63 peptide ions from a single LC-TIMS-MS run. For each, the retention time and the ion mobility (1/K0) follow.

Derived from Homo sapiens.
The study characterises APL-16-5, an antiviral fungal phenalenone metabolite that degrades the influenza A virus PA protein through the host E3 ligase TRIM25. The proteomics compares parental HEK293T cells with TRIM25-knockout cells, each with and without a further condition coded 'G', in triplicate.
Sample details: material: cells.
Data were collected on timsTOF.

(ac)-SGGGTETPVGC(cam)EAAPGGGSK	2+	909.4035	21.2	1.117
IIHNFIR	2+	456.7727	21.5	0.842
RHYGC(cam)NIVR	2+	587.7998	7.2	0.910
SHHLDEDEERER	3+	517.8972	6.8	0.810
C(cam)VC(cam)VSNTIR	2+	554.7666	17.5	0.903
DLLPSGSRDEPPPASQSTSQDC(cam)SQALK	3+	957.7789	32.8	1.010
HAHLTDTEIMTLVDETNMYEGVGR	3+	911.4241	65.8	1.012
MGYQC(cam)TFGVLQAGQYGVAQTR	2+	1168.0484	60.7	1.270
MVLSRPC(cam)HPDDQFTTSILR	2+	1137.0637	43.7	1.272
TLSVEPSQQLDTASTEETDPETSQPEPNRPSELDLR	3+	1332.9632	48.3	1.169
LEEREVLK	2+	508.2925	11.8	0.876
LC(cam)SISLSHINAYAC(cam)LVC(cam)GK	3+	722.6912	62.0	0.916
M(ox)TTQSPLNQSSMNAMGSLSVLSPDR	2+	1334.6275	66.2	1.351
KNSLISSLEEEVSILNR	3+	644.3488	78.6	0.898
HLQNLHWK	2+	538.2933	13.6	0.907
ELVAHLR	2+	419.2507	15.2	0.802
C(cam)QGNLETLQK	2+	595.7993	15.2	0.912
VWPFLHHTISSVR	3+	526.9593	43.2	0.873
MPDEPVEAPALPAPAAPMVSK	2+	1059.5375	60.4	1.199
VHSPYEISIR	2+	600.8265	30.2	0.951
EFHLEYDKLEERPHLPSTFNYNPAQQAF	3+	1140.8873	64.2	1.122
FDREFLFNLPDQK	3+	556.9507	60.8	0.815
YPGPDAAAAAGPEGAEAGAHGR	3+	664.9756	20.9	0.980
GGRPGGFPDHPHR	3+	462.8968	7.2	0.801
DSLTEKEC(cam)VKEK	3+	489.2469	7.4	0.792
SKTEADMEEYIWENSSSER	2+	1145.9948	45.7	1.219
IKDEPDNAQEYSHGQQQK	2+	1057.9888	7.3	1.162
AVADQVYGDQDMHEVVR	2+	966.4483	31.3	1.187
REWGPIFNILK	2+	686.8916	66.7	0.980
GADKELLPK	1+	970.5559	26.6	1.144
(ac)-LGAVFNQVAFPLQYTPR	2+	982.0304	84.9	1.174
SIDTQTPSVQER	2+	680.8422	16.7	0.963
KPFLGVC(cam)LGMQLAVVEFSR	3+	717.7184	81.9	0.903
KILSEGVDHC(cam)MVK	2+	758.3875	16.7	1.052
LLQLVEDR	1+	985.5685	38.5	1.188
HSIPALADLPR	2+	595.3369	40.9	0.932
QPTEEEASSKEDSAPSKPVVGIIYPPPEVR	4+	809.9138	46.0	1.099
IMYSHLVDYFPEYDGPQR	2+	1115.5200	61.9	1.272
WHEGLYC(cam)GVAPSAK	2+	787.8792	29.0	1.050
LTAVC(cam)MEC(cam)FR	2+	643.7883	42.7	0.938
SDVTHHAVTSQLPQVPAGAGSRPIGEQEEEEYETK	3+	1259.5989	35.7	1.248
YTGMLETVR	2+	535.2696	30.7	0.872
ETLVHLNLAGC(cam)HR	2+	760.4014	30.8	1.055
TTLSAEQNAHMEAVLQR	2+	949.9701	32.8	1.198
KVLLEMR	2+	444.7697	21.7	0.831
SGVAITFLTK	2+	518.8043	52.9	0.861
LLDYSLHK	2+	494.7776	25.5	0.849
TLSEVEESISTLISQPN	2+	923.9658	83.1	1.140
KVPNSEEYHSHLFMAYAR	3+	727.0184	29.3	0.952
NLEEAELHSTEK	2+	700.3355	14.3	1.006
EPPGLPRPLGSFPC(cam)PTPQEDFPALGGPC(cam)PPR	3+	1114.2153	73.4	1.067
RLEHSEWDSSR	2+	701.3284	8.1	1.001
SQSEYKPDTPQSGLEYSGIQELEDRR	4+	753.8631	44.3	0.955
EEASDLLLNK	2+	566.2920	35.0	0.895
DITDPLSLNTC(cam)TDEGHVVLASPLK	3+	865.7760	68.7	0.995
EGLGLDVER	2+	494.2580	33.3	0.850
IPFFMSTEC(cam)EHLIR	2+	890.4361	61.5	1.177
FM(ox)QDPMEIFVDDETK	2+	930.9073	67.4	1.139
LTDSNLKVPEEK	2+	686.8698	20.1	1.002
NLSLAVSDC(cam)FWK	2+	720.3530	67.2	0.991
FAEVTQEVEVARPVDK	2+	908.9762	34.8	1.160
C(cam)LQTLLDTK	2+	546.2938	39.5	0.908
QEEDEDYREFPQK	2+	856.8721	17.6	1.082